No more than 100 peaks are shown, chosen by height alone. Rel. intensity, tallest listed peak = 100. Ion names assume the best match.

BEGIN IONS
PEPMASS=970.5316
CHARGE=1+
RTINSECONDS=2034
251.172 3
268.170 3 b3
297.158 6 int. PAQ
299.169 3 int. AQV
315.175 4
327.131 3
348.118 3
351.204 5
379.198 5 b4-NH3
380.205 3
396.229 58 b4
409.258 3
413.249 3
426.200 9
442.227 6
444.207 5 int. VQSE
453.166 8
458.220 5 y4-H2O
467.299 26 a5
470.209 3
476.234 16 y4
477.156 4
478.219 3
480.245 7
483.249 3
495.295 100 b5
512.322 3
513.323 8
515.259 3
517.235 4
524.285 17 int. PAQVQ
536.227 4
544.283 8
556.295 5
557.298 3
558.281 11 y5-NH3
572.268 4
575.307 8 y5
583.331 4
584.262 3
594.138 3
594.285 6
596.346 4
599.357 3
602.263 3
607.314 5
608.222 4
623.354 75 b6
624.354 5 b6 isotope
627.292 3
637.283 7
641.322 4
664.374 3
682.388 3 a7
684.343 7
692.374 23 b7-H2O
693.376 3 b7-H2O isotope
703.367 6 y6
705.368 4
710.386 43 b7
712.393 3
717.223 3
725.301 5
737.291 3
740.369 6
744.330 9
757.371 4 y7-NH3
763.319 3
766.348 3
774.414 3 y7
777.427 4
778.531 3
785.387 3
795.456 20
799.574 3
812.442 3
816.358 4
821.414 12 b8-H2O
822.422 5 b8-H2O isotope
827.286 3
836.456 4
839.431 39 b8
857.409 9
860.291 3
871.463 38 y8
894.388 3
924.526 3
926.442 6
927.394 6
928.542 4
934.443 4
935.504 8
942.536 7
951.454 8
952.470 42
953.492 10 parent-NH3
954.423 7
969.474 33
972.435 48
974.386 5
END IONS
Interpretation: VPAQVQSEI (0.99)
Elemental formula: C42H71N11O15; Precursor error: +11.6 ppm; Matched intensity: 54%; Backbone bonds with an ion: 8 of 8; Protein: E3 ubiquitin-protein ligase RNF34 (RNF34, Q969K3); Organism: Homo sapiens; Precursor neutral mass: 969.524 Da; Order not shown by the fragments: none

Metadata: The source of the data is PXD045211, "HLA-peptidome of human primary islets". Material from Homo sapiens was analysed. Sample conditions: material: pancreatic islets; clinical group: non-diabetic donor; treatment: none (untreated); extract: HLA class I-bound peptides (W6/32 immunoprecipitation). Note that the peptides were measured with no protease digestion. Data were collected on timsTOF SCP.